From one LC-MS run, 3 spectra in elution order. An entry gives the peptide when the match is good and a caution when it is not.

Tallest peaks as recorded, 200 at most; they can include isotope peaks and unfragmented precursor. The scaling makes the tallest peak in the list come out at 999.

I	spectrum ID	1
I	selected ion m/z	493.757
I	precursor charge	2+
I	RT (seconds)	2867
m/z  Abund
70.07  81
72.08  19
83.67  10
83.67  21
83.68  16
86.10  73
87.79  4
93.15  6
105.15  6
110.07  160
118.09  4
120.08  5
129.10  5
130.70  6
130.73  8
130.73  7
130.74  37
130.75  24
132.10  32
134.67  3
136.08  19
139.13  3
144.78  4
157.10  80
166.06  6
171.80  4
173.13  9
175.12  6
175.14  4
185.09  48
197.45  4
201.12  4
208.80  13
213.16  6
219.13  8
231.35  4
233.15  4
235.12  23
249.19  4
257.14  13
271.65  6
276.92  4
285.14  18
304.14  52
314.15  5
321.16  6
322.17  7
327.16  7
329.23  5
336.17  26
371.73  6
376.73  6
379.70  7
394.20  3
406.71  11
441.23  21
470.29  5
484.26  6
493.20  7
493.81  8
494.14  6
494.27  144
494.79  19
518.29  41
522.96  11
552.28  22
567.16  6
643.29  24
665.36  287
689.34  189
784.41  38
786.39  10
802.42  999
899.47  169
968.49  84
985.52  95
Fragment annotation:
132.10 y1 +L
233.15 y2 +T
518.29 y4 +RE
665.36 y5 +F
802.42 y6 +H
899.47 y7 +P
185.09 b2 +SP
784.41 y6-H2O
441.23 y7-H2O^2
304.14 b3-H2O
157.10 a2
235.12 internal-PH
257.14 internal-HF-CO
285.14 internal-HF
70.07 imm P
86.10 imm L/I
110.07 imm H
120.08 imm F
Assignment: SPHFRETL (good, 95%)

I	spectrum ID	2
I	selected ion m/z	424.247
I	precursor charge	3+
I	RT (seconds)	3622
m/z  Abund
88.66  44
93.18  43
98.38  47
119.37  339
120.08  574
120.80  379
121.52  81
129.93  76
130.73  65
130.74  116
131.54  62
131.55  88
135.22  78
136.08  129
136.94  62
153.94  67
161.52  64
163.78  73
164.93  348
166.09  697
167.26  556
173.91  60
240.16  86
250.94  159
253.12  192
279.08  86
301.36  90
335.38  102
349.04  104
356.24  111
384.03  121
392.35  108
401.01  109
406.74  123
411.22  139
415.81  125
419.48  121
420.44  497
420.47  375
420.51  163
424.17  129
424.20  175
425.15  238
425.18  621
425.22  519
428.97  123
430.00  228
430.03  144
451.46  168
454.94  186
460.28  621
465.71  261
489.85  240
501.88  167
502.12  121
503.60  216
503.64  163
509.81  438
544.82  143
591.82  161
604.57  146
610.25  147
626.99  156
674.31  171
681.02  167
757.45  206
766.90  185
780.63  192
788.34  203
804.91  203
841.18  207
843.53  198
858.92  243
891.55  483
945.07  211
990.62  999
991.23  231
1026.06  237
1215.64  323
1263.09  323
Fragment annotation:
166.09 y1 +F
253.12 y2 +S
460.28 b7^2
509.81 b8^2 +V
544.82 b9-NH3^2
120.08 imm F
136.08 imm Y
Assignment: RRKITTYVSF (fair, 75%)

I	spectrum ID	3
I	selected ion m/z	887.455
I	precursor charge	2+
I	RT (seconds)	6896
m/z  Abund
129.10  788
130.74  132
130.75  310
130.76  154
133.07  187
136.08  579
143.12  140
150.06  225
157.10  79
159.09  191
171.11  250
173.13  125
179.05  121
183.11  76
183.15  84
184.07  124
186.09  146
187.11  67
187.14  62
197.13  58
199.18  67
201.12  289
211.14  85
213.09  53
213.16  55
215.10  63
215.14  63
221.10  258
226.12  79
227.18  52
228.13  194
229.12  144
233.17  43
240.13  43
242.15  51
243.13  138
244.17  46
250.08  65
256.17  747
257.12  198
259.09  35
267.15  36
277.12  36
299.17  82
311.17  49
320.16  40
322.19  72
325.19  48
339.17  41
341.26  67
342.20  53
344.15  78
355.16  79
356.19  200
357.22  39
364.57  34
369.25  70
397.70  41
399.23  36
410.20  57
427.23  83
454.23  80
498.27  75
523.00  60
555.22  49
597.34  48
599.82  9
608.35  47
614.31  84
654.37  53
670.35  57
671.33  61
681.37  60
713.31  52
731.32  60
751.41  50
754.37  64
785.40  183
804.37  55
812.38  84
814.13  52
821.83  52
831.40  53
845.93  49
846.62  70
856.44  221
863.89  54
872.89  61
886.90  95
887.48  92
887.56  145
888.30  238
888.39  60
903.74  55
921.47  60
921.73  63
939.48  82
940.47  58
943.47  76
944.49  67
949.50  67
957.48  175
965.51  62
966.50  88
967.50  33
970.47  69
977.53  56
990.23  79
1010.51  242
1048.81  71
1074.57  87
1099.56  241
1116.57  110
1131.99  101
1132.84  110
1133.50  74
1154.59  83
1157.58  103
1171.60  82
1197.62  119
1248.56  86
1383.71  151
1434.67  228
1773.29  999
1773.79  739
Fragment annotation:
150.06 y1 +M
221.10 y2 +A
320.16 y3 +V
157.10 b2 +GV
256.17 b3 +V
369.25 b4 +I
785.40 b8
856.44 b9 +A
957.48 b10 +T
1099.56 b12 +AA
1383.71 b15 +VQG
939.48 b10-H2O
1010.51 b11-H2O
129.10 a2
341.26 a4
228.13 internal-GAV
242.15 internal-AAV
257.12 internal-QGA
299.17 internal-AVQ
356.19 internal-AVQG
Assignment: GVVISEEAATAAVQGAVAM (firm, 99%)

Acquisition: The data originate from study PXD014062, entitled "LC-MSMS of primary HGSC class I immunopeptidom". Taxonomy: Homo sapiens. Conditions of this sample: material: ovarian tumor tissue; clinical group: high-grade serous ovarian carcinoma; extract: MHC class I immunoprecipitated peptides (W6/32). Prep note: protease digestion skipped. Data acquired on Q Exactive HF.